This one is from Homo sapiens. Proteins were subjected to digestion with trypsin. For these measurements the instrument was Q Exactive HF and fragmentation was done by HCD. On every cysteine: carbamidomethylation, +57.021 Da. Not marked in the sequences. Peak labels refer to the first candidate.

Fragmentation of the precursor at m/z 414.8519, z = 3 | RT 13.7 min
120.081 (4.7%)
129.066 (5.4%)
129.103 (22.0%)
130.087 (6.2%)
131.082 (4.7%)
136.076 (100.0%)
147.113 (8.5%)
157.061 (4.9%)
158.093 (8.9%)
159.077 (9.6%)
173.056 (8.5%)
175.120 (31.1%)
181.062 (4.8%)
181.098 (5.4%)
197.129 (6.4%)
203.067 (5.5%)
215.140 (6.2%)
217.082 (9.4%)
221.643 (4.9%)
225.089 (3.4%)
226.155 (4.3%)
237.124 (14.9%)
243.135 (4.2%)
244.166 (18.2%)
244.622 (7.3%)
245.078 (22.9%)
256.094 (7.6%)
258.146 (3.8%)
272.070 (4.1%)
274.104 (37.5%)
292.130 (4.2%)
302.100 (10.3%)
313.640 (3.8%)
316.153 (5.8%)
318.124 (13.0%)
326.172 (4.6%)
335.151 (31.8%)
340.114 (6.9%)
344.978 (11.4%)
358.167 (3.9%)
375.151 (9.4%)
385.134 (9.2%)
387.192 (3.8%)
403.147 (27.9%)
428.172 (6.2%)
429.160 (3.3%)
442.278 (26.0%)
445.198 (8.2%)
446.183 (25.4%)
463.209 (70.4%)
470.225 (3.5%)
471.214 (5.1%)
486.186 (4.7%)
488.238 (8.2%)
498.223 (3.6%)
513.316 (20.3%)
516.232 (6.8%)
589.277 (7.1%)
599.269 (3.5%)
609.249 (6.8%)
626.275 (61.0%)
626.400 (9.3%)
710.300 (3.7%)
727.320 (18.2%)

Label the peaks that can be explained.
175.120 y1 +R
335.151 y2 +C
463.209 y3 +Q
626.275 y4 +Y
313.640 y4²⁺
727.320 y5 +T
159.077 b2 +TG
274.104 b3 +D
403.147 b4 +E
516.232 b5 +I
158.093 y1-NH3
318.124 y2-NH3
445.198 y3-H2O
446.183 y3-NH3
609.249 y4-NH3
710.300 y5-NH3
256.094 b3-H2O
385.134 b4-H2O
498.223 b5-H2O
599.269 b6-H2O
131.082 a2
375.151 a4
488.238 a5
173.056 internal GD
197.129 internal IT-H2O
215.140 internal IT
217.082 internal DE-CO
243.135 internal EI
245.078 internal DE
292.130 internal YQ
302.100 internal GDE
136.076 immonium Y

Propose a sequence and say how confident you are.
TGDEITYQCR (99%)
Probable second peptide in the scan: SDIAPVAR, charge 2, m/z 414.73; its peaks: b2 203.067, b3 316.153, b4 387.192, y4 442.278, y5 513.316, y6 626.400